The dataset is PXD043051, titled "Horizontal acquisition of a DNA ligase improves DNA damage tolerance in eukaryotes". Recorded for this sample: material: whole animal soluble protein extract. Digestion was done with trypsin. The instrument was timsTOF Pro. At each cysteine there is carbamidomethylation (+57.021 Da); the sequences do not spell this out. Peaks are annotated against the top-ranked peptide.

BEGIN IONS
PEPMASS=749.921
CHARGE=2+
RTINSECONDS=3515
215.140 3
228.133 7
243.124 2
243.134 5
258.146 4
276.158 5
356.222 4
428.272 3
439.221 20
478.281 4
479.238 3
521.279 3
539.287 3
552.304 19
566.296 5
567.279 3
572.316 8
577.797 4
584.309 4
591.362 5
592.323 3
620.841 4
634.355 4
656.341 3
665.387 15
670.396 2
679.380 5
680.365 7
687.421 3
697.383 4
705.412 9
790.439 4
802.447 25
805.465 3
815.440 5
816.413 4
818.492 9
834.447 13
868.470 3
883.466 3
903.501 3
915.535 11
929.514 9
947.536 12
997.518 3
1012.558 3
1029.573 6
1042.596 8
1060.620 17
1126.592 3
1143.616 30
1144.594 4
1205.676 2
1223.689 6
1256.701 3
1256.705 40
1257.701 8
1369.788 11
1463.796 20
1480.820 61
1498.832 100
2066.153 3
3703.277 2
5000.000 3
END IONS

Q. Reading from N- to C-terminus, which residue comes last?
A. K (lysine).

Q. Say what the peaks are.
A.
- 215.14: a2
- 228.13: int IN
- 243.13: b2
- 258.15: y2-H2O
- 276.16: y2
- 356.22: b3
- 439.22: y3
- 478.28: int NLHL
- 479.24: int NNLH
- 552.30: y4
- 566.30: b5-H2O
- 567.28: b5-NH3
- 572.32: y9++
- 584.31: b5
- 665.39: y5
- 679.38: b6-H2O
- 680.37: b6-NH3
- 697.38: b6
- 802.45: y6
- 834.45: b7
- 915.54: y7
- 929.51: b8-H2O
- 947.54: b8
- 1012.56: y8-NH3
- 1029.57: y8
- 1042.60: b9-H2O
- 1060.62: b9
- 1126.59: y9-NH3
- 1143.62: y9
- 1205.68: b10-H2O
- 1223.69: b10
- 1256.70: y10
- 1369.79: y11
- 1498.83: precursor

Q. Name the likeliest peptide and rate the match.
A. ELINNLHLIYEK
ID confidence: confident, 99%